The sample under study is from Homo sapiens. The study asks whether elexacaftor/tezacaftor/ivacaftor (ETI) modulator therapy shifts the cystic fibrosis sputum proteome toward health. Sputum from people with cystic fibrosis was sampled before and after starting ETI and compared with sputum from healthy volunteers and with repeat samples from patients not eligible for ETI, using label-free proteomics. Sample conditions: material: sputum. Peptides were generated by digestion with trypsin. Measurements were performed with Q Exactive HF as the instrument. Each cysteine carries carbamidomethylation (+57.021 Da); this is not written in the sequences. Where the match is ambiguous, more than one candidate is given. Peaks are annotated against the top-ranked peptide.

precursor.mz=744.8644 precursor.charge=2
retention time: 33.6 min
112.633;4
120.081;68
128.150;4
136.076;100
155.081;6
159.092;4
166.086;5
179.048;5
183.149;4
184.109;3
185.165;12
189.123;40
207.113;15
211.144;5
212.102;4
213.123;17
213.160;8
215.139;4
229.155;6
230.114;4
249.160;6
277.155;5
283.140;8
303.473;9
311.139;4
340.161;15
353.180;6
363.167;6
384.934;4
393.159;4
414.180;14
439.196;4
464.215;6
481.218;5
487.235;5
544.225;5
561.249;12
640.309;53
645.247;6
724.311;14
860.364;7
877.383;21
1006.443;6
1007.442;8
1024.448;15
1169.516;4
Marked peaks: imm(F) = 120.08, imm(Y) = 136.08, IV-CO internal = 185.17, y2 = 189.12, a2 = 207.11, QT-H2O internal = 212.10, IV internal = 213.16, QT internal = 230.11, YI-CO internal = 249.16, YI internal = 277.16, PAN internal = 283.14, FY internal = 311.14, b3 = 363.17, NMF internal = 393.16, PANM internal = 414.18, b4 = 464.22, PANMF internal = 561.25, PANMFY internal = 724.31, b8-NH3 = 860.36, b8 = 877.38, b9-H2O = 1006.44, b9-NH3 = 1007.44, b9 = 1024.45, b10-H2O = 1169.52
Peptide: YAQTPANMFYIVA
Confidence: 80%
Close rivals: none
Observed mass: 1487.714 Da